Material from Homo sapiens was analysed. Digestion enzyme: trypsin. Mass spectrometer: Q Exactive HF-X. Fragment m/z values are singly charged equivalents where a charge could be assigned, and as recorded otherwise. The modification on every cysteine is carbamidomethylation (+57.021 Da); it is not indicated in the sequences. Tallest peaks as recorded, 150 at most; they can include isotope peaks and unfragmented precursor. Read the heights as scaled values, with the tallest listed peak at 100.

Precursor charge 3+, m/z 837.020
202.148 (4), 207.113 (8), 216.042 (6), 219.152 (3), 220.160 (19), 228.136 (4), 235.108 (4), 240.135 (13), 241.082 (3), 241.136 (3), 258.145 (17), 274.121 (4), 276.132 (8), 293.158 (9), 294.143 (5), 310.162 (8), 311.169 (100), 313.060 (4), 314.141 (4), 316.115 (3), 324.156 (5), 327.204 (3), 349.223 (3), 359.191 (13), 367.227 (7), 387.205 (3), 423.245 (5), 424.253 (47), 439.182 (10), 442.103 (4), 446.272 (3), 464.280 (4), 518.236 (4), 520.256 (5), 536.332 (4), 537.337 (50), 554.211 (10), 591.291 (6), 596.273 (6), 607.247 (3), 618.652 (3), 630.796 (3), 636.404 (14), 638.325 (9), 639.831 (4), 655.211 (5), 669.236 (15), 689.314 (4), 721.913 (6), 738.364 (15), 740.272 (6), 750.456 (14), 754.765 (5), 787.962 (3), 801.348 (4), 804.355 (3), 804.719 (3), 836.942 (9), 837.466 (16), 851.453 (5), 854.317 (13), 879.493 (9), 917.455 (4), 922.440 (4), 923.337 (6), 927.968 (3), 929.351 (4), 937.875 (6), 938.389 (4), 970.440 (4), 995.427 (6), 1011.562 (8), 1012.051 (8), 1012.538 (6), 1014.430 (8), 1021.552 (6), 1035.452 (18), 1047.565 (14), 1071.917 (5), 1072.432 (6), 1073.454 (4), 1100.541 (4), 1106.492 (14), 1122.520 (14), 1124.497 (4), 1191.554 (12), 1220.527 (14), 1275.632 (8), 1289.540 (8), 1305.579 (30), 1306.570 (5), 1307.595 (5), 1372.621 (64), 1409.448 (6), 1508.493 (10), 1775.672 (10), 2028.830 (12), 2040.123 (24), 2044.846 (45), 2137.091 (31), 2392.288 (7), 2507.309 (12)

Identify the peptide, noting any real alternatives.
FSK(+4.03)PPEDDDANS(+79.97)Y(+79.97)ENVLICK(+4.03) [0.99]

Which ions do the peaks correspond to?
y2 311.169
y3 424.253
y4 537.337
y5 636.404
y6 750.456
y7 879.493
y8 1122.520
y17^2 1071.917
b2 235.108
b3 367.227
b4 464.280
b9 1035.452
b9^2 518.236
b10 1106.492
b11 1220.527
y2-H2O 293.158
y2-NH3 294.143
y9-H3PO4 1191.554
y9-H3PO4^2 596.273
y10-H3PO4 1305.579
y17-H3PO4 2044.846
b4-H2O 446.272
b15-H3PO4 1775.672
b16-H3PO4^2 937.875
a2 207.113
precursor-H3PO4^3 804.355
int. SK(+4.03)-H2O 202.148
int. SK(+4.03) 220.160
int. IC 274.121
int. PPE 324.156
int. NVL 327.204
int. LIC 387.205
int. PPED 439.182
int. PPEDD 554.211
int. PPEDDD 669.236
immonium Y(ph) 216.042